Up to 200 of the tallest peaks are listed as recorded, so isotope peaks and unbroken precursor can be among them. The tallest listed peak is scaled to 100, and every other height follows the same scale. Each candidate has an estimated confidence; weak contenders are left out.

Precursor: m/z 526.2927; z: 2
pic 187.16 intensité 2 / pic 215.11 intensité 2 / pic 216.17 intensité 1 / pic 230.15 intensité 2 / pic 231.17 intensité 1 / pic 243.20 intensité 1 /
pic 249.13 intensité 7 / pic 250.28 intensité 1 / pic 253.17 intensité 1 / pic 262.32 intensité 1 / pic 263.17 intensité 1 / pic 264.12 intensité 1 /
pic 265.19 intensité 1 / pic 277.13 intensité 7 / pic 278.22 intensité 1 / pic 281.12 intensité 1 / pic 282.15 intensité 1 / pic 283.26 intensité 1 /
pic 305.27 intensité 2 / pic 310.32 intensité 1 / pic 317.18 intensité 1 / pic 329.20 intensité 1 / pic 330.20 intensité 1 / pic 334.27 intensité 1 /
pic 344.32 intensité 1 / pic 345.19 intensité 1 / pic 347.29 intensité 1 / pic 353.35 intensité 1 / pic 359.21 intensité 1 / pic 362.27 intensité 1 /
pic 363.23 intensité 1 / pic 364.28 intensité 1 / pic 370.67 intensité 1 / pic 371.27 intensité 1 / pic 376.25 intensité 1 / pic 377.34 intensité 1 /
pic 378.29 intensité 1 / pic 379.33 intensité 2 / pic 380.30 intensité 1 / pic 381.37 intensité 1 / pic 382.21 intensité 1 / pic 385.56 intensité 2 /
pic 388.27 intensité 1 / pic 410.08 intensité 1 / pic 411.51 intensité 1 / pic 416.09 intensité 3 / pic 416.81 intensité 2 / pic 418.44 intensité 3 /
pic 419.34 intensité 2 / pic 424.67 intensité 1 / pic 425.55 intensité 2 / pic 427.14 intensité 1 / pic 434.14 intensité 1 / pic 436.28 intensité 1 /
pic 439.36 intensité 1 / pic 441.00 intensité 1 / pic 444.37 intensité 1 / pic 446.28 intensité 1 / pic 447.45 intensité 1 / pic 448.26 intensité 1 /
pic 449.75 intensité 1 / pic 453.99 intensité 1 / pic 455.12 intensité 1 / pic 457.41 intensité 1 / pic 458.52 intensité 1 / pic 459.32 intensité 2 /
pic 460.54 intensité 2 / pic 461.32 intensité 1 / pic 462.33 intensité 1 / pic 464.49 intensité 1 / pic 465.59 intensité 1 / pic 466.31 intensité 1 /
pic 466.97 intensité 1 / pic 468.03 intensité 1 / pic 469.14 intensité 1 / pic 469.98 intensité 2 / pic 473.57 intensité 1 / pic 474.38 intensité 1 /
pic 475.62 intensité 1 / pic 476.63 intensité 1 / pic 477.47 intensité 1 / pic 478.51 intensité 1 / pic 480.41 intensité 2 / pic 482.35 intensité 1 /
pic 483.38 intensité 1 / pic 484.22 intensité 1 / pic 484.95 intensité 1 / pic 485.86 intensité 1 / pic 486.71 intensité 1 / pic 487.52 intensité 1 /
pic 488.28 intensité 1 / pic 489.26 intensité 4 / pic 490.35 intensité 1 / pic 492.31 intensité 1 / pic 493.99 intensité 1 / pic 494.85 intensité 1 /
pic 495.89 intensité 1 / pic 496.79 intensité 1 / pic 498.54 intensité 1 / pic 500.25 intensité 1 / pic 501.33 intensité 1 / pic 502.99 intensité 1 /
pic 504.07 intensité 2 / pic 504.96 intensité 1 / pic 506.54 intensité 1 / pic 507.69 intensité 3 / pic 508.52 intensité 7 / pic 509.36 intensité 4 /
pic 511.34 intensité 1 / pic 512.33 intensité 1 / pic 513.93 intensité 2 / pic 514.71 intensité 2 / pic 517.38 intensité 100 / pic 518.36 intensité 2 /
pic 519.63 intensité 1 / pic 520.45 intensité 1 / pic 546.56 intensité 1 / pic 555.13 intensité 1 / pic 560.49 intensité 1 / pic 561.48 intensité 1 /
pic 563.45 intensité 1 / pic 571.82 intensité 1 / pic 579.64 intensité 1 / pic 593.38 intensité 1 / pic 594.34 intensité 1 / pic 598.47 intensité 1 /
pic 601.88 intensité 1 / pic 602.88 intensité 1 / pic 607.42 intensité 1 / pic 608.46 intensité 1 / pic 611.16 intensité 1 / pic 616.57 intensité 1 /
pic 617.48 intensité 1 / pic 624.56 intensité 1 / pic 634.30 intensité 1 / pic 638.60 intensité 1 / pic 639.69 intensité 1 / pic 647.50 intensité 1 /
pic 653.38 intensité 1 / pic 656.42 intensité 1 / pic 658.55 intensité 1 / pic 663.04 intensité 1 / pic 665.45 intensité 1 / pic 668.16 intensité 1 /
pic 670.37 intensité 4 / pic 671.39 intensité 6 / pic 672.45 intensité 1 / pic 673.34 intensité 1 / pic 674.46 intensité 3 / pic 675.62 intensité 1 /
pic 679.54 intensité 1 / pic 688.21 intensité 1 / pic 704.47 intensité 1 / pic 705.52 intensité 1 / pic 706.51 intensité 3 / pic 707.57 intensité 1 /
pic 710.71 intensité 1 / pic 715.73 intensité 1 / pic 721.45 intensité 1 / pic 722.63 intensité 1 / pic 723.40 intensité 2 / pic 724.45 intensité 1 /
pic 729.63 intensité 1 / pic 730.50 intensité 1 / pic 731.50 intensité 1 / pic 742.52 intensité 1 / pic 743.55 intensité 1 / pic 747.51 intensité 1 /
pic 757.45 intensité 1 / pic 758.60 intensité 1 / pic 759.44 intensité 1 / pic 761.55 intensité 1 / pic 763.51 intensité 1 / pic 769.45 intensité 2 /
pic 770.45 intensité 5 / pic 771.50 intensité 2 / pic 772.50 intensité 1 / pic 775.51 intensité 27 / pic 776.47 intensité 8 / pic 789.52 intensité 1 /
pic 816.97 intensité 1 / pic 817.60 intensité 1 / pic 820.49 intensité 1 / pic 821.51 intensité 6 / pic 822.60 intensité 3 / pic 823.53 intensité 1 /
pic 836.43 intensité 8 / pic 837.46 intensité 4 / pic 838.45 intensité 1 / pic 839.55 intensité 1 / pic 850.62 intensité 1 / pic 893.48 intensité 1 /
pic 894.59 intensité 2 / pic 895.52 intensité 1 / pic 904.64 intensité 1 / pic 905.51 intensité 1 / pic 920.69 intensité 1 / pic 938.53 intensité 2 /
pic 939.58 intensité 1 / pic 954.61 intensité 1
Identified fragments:
305.27,y(3) +SAK
418.44,y(4) +L
489.26,y(5) +A
674.46,y(7) +NA
775.51,y(8) +T
277.13,b(2) +IY
249.13,a(2)
517.38,prec-H2O²⁺
490.35,y(5) M+1
675.62,y(7) M+1
776.47,y(8) M+1
Match: IYTNAALSAK
Confidence: secure
Elemental formula: C47H78N12O15
Calculated monoisotopic mass: 1050.5710 Da
Error: -0.1 ppm
Share of listed intensity explained: 45%
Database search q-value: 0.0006
From protein: Putative pilin protein (BN1095_610041, A0A069ANN2)
Protein positions: 135-144
Precursor neutral mass: 1050.571 Da

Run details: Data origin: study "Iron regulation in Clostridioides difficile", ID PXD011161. Sample species: Clostridioides difficile 050-P50-2011. Recorded for this sample: material: cells (cytoplasmic proteome); genotype: wild type; treatment: low iron; dose: 0.2 µM iron; time: exponential growth phase; medium: Clostridium difficile minimal medium (CDMM). Proteins were subjected to digestion with trypsin. For these measurements the instrument was LTQ Orbitrap Elite and fragmentation was done by CID. Expect fragment mass errors of up to 0.5 m/z.